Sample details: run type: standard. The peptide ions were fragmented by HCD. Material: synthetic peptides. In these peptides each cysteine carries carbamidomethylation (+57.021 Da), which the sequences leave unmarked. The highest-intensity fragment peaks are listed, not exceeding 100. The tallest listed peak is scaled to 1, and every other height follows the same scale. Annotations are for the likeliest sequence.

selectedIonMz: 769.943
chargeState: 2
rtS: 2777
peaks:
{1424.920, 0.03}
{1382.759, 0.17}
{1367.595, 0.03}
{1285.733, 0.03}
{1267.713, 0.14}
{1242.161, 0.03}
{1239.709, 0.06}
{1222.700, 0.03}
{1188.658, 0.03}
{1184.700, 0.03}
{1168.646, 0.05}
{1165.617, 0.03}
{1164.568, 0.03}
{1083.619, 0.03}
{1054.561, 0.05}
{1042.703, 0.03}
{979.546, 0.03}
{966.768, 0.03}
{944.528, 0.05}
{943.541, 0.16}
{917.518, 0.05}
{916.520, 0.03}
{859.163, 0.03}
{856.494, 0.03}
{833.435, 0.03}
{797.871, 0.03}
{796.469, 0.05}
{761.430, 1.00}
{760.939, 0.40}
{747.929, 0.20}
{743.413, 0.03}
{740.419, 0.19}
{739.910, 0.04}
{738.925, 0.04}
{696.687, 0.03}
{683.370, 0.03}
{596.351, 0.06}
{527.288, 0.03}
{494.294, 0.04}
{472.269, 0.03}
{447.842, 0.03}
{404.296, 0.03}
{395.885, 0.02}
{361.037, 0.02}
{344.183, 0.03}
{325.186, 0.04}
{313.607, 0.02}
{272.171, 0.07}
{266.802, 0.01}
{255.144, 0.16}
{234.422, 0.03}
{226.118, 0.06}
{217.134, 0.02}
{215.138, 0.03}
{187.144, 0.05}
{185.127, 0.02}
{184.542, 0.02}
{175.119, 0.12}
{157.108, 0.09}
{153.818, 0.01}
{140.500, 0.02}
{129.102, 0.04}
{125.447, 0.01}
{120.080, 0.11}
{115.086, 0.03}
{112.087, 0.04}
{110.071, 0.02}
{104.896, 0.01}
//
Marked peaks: 175.119 (y1 +R) | 272.171 (y2 +P) | 596.351 (y5 +PQV) | 743.413 (y6 +F) | 856.494 (y7 +L) | 1083.619 (y9 +LN) | 1184.700 (y10 +T) | 1285.733 (y11 +T) | 1382.759 (y12 +P) | 683.370 (b6) | 796.469 (b7 +L) | 943.541 (b8 +F) | 472.269 (b8(2+)) | 1168.646 (b10 +PQ) | 1267.713 (b11 +V) | 157.108 (y1-H2O) | 255.144 (y2-NH3) | 760.939 (precursor-H2O(2+)) | 761.430 (precursor-NH3(2+)) | 187.144 (TL-CO internal) | 215.138 (TL internal) | 226.118 (PQ internal) | 325.186 (PQV internal) | 112.087 (immonium R-NH3) | 120.080 (immonium F)
Possible identities:
- RPTTLNLFPQVPR - 0.99
Modified residues: none
Molecular formula: C70H115N21O18
Cleavages seen: 10 of 12
Observed mass: 1537.871 Da